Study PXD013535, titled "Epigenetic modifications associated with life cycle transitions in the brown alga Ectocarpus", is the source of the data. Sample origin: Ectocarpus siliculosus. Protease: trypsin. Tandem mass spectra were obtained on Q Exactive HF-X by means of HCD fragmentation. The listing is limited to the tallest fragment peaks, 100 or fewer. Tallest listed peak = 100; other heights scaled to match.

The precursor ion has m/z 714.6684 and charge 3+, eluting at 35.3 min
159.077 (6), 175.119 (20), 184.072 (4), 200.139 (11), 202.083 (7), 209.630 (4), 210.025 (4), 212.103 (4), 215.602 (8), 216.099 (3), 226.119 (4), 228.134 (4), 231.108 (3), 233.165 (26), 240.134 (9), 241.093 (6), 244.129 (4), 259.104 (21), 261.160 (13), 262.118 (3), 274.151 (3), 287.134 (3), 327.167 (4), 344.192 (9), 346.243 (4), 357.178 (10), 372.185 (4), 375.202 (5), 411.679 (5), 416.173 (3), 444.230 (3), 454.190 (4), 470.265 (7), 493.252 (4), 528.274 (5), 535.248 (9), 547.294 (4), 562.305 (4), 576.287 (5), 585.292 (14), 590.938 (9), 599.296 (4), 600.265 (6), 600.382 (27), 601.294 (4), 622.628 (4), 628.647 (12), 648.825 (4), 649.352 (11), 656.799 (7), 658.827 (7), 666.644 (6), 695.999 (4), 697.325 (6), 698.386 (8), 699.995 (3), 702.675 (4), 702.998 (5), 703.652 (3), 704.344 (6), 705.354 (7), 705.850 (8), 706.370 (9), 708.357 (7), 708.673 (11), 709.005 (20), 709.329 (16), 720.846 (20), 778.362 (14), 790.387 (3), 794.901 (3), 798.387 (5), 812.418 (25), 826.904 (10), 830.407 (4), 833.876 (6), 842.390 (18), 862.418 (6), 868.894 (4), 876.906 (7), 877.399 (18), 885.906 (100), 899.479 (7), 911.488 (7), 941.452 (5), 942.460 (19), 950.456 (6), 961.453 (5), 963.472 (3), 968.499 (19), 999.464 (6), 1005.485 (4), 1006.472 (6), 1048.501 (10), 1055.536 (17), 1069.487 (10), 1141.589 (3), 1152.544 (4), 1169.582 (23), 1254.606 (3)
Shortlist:
- GSNISQDKIFTEC(+57.02)DESRR	very high, 99%
Modified residues: carbamidomethylation on C13
Chemical formula: C86H140N28O34S
Monoisotopic mass: 2140.9807 Da
Intensity explained: 38%
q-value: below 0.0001
Explained peaks:
885.906	y(14) 2+
259.104	b(3)
175.119	y(1)
709.005	precursor-H2O 3+ M+1
720.846	y(11) 2+
942.460	y(15) 2+
842.390	y(13) 2+
877.399	y(14)-NH3 2+
778.362	y(12) 2+
708.673	precursor-H2O 3+
344.192	a(4)
656.799	y(10) 2+
876.906	y(14)-H2O 2+
833.876	y(13)-NH3 2+
999.464	y(16) 2+
600.265	y(9) 2+
666.644	y(16) 3+
241.093	b(3)-H2O
411.679	y(6) 2+
830.407	b(8)
209.630	y(3) 2+
547.294	y(4)
372.185	b(4)
274.151	y(4) 2+
231.108	a(3)
Likely also present: LFNSGVYSTDKAK (2+), giving b(2) 261.160, y(3) 346.243, b(3) 375.202, y(6) 649.352, y(7) 812.418, y(8) 911.488, y(9) 968.499, y(10) 1055.536, y(11) 1169.582